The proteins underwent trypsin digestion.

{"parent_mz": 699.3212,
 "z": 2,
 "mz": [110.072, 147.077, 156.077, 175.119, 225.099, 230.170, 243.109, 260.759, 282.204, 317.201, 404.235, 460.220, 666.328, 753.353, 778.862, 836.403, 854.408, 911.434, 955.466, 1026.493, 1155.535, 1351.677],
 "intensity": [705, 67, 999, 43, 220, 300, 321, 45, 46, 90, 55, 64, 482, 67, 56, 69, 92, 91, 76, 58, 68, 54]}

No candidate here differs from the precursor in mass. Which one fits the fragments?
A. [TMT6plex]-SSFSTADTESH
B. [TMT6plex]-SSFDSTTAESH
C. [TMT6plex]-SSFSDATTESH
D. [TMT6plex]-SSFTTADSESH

[TMT6plex]-SSFDSTTAESH, labeled B. Matched b and y ions: 6 for A, 10 for B, 7 for C and 6 for D.

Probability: 99%
Peak assignments: 156.077 -> y1; 110.072 -> Imm-H; 666.328 -> b4; 243.109 -> y2; 230.170 -> cleaved tag; 225.099 -> y2-H2O; 854.408 -> b6; 317.201 -> b1; 955.466 -> b7; 836.403 -> b6-H2O; 1155.535 -> b9; 753.353 -> b5; 1026.493 -> b8; 404.235 -> b2